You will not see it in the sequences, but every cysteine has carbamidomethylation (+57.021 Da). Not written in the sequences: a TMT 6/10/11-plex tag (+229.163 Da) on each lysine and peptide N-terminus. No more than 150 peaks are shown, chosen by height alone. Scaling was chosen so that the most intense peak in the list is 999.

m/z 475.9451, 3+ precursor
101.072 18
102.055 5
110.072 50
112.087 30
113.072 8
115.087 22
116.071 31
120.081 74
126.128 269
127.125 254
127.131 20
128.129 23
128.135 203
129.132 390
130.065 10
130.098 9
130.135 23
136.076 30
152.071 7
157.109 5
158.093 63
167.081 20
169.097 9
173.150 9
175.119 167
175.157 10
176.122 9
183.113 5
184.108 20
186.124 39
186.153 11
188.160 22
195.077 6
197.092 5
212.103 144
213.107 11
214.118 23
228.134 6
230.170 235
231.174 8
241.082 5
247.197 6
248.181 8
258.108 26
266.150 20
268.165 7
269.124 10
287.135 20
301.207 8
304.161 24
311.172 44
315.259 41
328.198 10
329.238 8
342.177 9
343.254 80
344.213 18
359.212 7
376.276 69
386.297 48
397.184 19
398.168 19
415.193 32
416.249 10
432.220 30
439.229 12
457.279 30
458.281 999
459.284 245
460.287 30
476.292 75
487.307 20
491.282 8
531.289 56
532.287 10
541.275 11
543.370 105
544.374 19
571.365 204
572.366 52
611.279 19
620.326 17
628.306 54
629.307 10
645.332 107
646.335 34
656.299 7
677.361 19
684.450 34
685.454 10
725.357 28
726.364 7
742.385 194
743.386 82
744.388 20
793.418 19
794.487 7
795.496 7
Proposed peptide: IDIIPNVQER
Posterior probability: 0.99
Mods: only the fixed ones
Formula: C60[13C]4H109N16[15N]O19
Mass error: -3.9 ppm
Share of listed intensity explained: 85%
Bond coverage: 9 of 9
From protein: Heat shock protein HSP 90-beta (hsp90ab1, O57521)
Position in protein: 72-81
Observed mass: 1424.813 Da
Assigned peaks: 175.119 (y(1)), 304.161 (y(2)), 432.220 (y(3)), 531.289 (y(4)), 266.150 (y(4)^2), 645.332 (y(5)), 742.385 (y(6)), 343.254 (b(1)), 458.281 (b(2)), 571.365 (b(3)), 684.450 (b(4)), 157.109 (y(1)-18), 158.093 (y(1)-17), 287.135 (y(2)-17), 415.193 (y(3)-17), 628.306 (y(5)-17), 725.357 (y(6)-17), 315.259 (a(1)), 543.370 (a(3)), 184.108 (int PN-28), 186.124 (int NV-28), 212.103 (int PN), 214.118 (int NV), 228.134 (int VQ), 258.108 (int QE), 311.172 (int PNV), 342.177 (int NVQ), 439.229 (int PNVQ), 101.072 (Imm-Q), 102.055 (Imm-E), 112.087 (Imm-R-17), 230.170 (intact tag), 126.128 (reporter ion), 127.125 (reporter ion), 127.131 (reporter ion), 128.129 (reporter ion), 128.135 (reporter ion), 129.132 (reporter ion), 130.135 (reporter ion), 176.122 (y(1)+i), 213.107 (int PN+i), 231.174 (intact tag+i), 459.284 (b(2)+i), 460.287 (b(2)+2i), 532.287 (y(4)+i), 544.374 (a(3)+i), 572.366 (b(3)+i), 629.307 (y(5)-17+i), 646.335 (y(5)+i), 685.454 (b(4)+i), 726.364 (y(6)-17+i), 743.386 (y(6)+i), 744.388 (y(6)+2i)

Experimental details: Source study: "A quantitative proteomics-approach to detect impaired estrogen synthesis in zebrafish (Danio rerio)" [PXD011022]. The sample material stems from Danio rerio. Conditions of this sample: material: testis; time: 21 days exposure. Enzyme: trypsin. The instrument in this experiment was Q Exactive.